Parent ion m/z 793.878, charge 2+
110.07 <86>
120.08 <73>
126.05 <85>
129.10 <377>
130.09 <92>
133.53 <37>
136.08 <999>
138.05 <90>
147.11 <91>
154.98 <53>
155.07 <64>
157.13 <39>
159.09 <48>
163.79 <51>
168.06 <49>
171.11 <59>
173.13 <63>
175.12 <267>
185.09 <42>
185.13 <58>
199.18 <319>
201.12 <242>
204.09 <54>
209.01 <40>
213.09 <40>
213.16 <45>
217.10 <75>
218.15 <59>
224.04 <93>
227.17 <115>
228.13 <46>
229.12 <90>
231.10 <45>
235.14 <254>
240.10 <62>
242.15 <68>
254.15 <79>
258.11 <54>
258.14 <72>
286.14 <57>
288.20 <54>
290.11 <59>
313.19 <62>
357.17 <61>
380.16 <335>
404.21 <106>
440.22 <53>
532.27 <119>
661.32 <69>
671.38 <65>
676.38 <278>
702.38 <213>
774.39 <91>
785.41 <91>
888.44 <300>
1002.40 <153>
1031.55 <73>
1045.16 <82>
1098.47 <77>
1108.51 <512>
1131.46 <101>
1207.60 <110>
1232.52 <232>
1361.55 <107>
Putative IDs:
  LCYVGYNIEQEQK (near certain, 99%)
PTMs: none | Chemical formula: C70H107N17O23S | Calculated monoisotopic mass: 1585.7446 Da | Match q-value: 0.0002 | Residues whose order the peaks leave open: L1-C2, G5-Y6, E11-Q12
Annotated peaks: 129.10 y1-H2O, 130.09 y1-NH3, 136.08 imm. Y, 147.11 y1, 217.10 b2, 258.14 y2-NH3, 357.17 int. NIE, 380.16 b3, 404.21 y3, 532.27 y4, 661.32 y5, 774.39 y6, 888.44 y7, 1108.51 y9, 1207.60 y10

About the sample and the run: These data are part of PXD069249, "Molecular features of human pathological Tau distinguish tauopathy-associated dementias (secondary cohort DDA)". Material from Homo sapiens was analysed. Sample conditions: material: brain tissue, Brodmann area 39; extract: sarkosyl-insoluble fraction; clinical group: progressive supranuclear palsy. The protease here was trypsin. The peptide ions were fragmented by HCD; the mass spectrometer was Q Exactive HF.